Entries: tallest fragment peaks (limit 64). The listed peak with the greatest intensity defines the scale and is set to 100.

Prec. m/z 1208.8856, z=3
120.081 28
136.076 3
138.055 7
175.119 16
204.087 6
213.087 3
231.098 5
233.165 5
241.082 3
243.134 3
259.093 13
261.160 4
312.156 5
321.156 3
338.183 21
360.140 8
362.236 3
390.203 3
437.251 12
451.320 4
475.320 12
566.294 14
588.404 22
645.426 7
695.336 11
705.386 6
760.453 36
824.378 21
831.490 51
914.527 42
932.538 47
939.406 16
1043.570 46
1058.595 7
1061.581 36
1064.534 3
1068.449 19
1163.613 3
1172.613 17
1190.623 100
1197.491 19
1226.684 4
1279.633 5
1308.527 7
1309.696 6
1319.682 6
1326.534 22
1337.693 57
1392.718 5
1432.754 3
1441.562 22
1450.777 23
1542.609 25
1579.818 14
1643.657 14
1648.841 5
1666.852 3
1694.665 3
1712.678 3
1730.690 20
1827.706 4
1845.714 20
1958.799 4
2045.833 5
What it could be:
1. (+304.21)-GLLGDATEEFIESLDSTTDEEEDEEEVYR (secure)
PTMs: a TMTpro tag on the N-terminus
Calculated mass: 3623.6335 Da
Error: +0.4 ppm
Protein: E3 ubiquitin-protein ligase UBR4 (Ubr4, Q2TL32)
Observed mass: 3623.635 Da
Peak assignments:
m/z 120.081: imm F
m/z 136.076: imm Y
m/z 175.119: y1
m/z 213.087: TE-H2O internal
m/z 231.098: TE internal
m/z 233.165: FI-CO internal
m/z 241.082: EE-H2O internal
m/z 243.134: IE internal
m/z 259.093: EE internal
m/z 261.160: FI internal
m/z 321.156: y2-NH3
m/z 338.183: y2
m/z 360.140: TEE internal
m/z 362.236: b1
m/z 390.203: EFI internal
m/z 437.251: y3
m/z 475.320: b2
m/z 566.294: y4
m/z 588.404: b3
m/z 645.426: b4
m/z 695.336: y5
m/z 760.453: b5
m/z 824.378: y6
m/z 831.490: b6
m/z 914.527: b7-H2O
m/z 932.538: b7
m/z 939.406: y7
m/z 1043.570: b8-H2O
m/z 1061.581: b8
m/z 1068.449: y8
m/z 1172.613: b9-H2O
m/z 1190.623: b9
m/z 1197.491: y9
m/z 1308.527: y10-H2O
m/z 1309.696: a10
m/z 1319.682: b10-H2O
m/z 1326.534: y10
m/z 1337.693: b10
m/z 1432.754: b11-H2O
m/z 1441.562: y11
m/z 1450.777: b11
m/z 1542.609: y12
m/z 1579.818: b12
m/z 1643.657: y13
m/z 1648.841: b13-H2O
m/z 1666.852: b13
m/z 1712.678: y14-H2O
m/z 1730.690: y14
m/z 1827.706: y15-H2O
m/z 1845.714: y15
m/z 1958.799: y16
m/z 2045.833: y17

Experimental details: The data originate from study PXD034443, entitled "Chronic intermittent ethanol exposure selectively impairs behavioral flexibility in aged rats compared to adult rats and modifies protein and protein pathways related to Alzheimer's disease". Organism: Rattus norvegicus. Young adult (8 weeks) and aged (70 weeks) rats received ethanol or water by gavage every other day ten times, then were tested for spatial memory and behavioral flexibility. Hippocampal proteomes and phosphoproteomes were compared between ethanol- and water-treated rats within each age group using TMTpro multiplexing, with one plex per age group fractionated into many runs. Digest: trypsin. Spectra were acquired on Q Exactive HF.